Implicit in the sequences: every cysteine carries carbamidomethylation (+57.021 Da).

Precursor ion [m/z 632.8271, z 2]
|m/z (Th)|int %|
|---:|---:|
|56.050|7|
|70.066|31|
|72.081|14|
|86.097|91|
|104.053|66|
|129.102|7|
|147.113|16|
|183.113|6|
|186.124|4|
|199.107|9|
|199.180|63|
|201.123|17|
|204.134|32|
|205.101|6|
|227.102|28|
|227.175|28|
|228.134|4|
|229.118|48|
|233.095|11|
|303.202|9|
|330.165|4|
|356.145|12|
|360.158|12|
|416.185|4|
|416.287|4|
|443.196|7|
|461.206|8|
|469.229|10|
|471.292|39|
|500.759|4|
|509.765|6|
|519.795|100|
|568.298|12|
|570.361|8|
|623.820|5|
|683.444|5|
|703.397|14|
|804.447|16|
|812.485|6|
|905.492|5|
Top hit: LDMTTASELVGK
Confidence: 0.99
Modified residues: none
Elemental formula: C53H93N13O20S
Mass error: +1.3 ppm
Bond coverage: 8 of 11
Organism: Cryptococcus neoformans
Precursor neutral mass: 1263.640 Da
Order taken from the database: L1-D2, A6-E8
Marked peaks: imm(V) = 72.08, imm(L/I) = 86.10, imm(M) = 104.05, y1-H2O = 129.10, y1 = 147.11, y2-H2O = 186.12, a2 = 201.12, y2 = 204.13, MT-CO internal = 205.10, b2 = 229.12, MT internal = 233.10, y3 = 303.20, SEL internal = 330.17, b3 = 360.16, y4 = 416.29, b4-H2O = 443.20, b4 = 461.21, y10-H2O²⁺ = 509.77, p-H2O²⁺ = 623.82, y7 = 703.40, y8 = 804.45, y9 = 905.49
Probably mixed in: IIPEELVPVQK, 2+, precursor 632.88. Ions: b2 = 227.18, y4 = 471.29, y5 = 570.36, y6 = 683.44, y7 = 812.49

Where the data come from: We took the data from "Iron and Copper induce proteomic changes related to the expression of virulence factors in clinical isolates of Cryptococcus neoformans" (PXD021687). The biological source of the sample is Cryptococcus neoformans VNI. The sample: strain: clinical isolate 2807 (VNI); material: cytoplasmic protein extract of yeast cells; medium: minimal medium. Cleavage enzyme: trypsin. These spectra were measured on Q Exactive HF.